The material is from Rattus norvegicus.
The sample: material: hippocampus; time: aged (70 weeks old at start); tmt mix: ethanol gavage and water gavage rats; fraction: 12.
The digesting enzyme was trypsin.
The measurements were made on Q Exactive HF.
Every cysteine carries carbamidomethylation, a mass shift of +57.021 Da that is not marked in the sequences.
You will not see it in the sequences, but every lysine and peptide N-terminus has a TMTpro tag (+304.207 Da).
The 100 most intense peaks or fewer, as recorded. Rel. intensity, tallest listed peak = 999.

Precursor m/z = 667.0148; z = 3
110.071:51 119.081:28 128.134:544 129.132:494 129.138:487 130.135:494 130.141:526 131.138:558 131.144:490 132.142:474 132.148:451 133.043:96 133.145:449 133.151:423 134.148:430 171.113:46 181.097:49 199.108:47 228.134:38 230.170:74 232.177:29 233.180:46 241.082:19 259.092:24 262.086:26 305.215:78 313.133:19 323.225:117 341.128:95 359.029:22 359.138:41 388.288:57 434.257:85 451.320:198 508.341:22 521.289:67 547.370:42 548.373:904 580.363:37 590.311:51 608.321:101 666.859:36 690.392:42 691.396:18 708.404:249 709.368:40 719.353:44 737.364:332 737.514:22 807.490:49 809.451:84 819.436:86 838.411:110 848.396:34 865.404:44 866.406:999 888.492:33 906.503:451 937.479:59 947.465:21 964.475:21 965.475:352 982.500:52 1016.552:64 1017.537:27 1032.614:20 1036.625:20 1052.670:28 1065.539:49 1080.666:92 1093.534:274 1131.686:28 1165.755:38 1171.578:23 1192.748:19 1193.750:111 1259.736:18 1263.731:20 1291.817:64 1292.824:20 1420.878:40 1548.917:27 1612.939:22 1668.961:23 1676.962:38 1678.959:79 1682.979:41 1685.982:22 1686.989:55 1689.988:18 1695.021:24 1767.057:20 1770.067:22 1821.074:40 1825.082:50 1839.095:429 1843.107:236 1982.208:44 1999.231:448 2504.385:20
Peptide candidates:
1) ESSEQ(deam)VQPTCPK | 0.99
PTMs: deamidation on Q5
Elemental formula: C72[13C]14H141N17[15N]4O30S
Monoisotopic mass: 1998.0225 Da
Error: +0.0 ppm
Explained intensity: 78%
Source protein: Tetraspanin-2 (Tspan2, Q9JJW1)
Location: 155-166
Residues whose order the peaks leave open: none
Fragment matches: 128.134 reporter ion; 129.132 reporter ion; 129.138 reporter ion; 130.135 reporter ion; 130.141 reporter ion; 131.138 reporter ion; 131.144 reporter ion; 132.142 reporter ion; 132.148 reporter ion; 133.043 imm C(cam); 133.145 reporter ion; 133.151 reporter ion; 134.148 reporter ion; 171.113 int(PT-28); 181.097 int(PT-18); 199.108 int(PT); 228.134 int(VQ); 241.082 int(EQ(deam)-18); 259.092 int(EQ(deam)); 262.086 int(TC); 305.215 whole tag; 341.128 int(PTC-18); 359.138 int(PTC); 434.257 b1; 451.320 y1; 521.289 b2; 548.373 y2; 590.311 b3-18; 608.321 b3; 690.392 y3-18; 691.396 y3-18+i; 708.404 y3; 709.368 a4; 719.353 b4-18; 737.364 b4; 809.451 y4; 838.411 a5; 848.396 b5-18; 866.406 b5; 888.492 y5-18; 906.503 y5; 937.479 a6; 947.465 b6-18; 965.475 b6; 1016.552 y6-18; 1017.537 y6-17; 1065.539 a7; 1093.534 b7